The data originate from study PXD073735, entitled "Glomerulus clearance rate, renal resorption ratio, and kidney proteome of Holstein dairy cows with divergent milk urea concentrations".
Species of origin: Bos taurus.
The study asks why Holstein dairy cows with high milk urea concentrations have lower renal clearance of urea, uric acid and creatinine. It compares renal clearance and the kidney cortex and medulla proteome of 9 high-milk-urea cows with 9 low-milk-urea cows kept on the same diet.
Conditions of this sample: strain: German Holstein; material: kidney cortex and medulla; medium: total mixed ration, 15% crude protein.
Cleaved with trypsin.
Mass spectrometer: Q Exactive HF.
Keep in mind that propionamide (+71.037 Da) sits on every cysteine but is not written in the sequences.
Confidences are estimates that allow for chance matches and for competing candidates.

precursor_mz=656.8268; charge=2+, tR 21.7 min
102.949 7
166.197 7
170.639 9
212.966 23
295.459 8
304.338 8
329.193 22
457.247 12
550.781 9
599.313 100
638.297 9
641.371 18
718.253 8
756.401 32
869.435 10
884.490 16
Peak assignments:
329.19 y3
457.25 y4
550.78 y10^2+
599.31 y11^2+
641.37 y6
756.40 y7
884.49 y8
Matches:
- DPSEKDALQPGR [0.99]
Modifications: none; Mass error: -2.2 ppm; Order taken from the database: S3-E4, A7-L8, P10-R12